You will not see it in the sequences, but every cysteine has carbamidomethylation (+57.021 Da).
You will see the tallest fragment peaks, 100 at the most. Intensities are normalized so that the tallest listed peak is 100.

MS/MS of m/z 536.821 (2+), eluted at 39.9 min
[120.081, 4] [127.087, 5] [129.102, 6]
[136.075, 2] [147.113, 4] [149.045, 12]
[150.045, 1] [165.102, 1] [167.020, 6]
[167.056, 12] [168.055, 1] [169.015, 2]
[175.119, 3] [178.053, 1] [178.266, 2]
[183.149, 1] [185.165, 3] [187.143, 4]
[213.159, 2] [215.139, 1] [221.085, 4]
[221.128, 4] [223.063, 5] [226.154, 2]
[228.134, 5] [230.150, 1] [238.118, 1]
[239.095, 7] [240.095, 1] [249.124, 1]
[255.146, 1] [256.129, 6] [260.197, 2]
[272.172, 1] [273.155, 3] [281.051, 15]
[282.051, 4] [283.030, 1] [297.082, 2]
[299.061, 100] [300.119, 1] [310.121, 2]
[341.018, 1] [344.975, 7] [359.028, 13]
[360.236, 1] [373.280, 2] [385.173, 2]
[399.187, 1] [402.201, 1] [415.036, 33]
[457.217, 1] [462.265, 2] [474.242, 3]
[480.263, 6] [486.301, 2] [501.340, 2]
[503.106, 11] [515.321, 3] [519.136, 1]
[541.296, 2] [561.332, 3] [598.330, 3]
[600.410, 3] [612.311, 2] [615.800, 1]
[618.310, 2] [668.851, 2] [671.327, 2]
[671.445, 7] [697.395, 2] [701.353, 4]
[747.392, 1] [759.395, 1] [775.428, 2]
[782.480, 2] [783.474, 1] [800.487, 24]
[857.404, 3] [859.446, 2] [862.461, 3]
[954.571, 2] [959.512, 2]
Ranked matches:
1. TK(carb)EAVQLLK - 0.80
2. (carb)-TKEAVQLLK - 0.05
Source protein: Large ribosomal subunit protein uL4 (Rpl4, Q9D8E6) | Residues: 164-172
Identified fragments for the first candidate:
147.11: y1
260.20: y2
373.28: y3
501.34: y4
600.41: y5
671.45: y6
800.49: y7
486.30: y8++
273.16: b2
402.20: b3
129.10: y1-H2O
782.48: y7-H2O
954.57: y8-NH3
255.15: b2-H2O
256.13: b2-NH3
385.17: b3-NH3

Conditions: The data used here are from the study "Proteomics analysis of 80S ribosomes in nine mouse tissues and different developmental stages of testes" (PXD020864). Sampled organism(s): Mus musculus. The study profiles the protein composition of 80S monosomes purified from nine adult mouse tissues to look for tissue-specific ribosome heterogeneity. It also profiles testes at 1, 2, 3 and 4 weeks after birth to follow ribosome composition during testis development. The sample: material: kidney; time: adult; extract: 80S ribosome (monosome) proteins. Proteins were subjected to digestion with trypsin. Instrument used: Orbitrap Fusion Lumos. Fragmentation used: HCD.